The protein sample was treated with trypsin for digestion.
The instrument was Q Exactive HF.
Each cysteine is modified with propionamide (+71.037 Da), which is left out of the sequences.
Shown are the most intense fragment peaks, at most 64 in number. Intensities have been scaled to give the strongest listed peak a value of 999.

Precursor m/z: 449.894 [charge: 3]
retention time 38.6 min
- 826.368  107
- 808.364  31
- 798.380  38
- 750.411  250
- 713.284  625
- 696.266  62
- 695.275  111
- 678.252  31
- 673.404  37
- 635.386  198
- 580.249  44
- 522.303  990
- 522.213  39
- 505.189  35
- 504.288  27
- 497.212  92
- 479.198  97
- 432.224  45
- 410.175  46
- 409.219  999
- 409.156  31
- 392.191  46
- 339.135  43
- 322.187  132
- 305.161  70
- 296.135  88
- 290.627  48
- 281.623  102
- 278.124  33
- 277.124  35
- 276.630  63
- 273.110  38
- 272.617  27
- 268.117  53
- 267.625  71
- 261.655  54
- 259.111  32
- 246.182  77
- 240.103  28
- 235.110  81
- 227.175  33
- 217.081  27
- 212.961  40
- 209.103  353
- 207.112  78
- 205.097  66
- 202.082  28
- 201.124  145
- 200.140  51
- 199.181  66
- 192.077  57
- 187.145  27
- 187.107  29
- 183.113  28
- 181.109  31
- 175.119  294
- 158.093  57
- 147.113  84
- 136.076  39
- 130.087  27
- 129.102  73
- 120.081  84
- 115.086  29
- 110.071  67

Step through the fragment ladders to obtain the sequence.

The 3+ precursor ion, m/z 449.894, has neutral mass 1346.660 Da.

The y ions, taken from the C-terminus, build up from water plus a proton (19.018):
y1 175.119: +156.101 = R
y2 322.187: +147.068 = F
y3 409.219: +87.032 = S
y4 522.303: +113.084 = L/I
y5 635.386: +113.083 = L/I
y6 750.411: +115.025 = D
Between the last y ion and the whole peptide (MH+): 597.26 = a gap, left open

b ions: N-terminus first, starting mass one proton (1.007):
b2 209.103: +208.096 = a gap, perhaps A + H
b3 296.135: +87.032 = S
b4 410.175: +114.040 = N
b5 497.212: +87.037 = S
b7 713.284: +216.072 = a gap, perhaps D + T, or E + S
b8 826.368: +113.084 = L/I

Between the cleavages of b 497.212 and y 750.411, by the precursor mass: 101.05 = T

Result: (208.096 Da)SNSTDLLSFR, incomplete where a mass is shown. Any L could be I.

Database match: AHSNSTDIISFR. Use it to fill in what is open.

208.096 = AH (calculated 208.096)
Whole peptide: calculated 1346.658 Da, measured 1346.660.

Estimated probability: 99%
Identified fragments: {"409.219": "y3", "522.303": "y4", "713.284": "b7", "209.103": "b2", "175.119": "y1", "750.411": "y6", "635.386": "y5", "201.124": "int(IS)", "322.187": "y2", "695.275": "b7-H2O", "826.368": "b8", "479.198": "b5-H2O", "497.212": "b5", "296.135": "b3", "120.081": "immonium F", "235.110": "int(SF)", "207.112": "int(SF-CO)", "305.161": "y2-NH3", "110.071": "immonium H", "199.181": "int(II-CO)", "158.093": "y1-NH3", "261.655": "y4^2+", "290.627": "b6-H2O^2+", "392.191": "y3-NH3", "410.175": "b4", "580.249": "b6-H2O", "227.175": "int(II)", "278.124": "b3-H2O", "808.364": "b8-H2O", "181.109": "a2", "240.103": "b5-H2O^2+", "202.082": "int(SN)", "183.113": "int(IS-H2O)", "217.081": "int(TD)", "504.288": "y4-H2O"}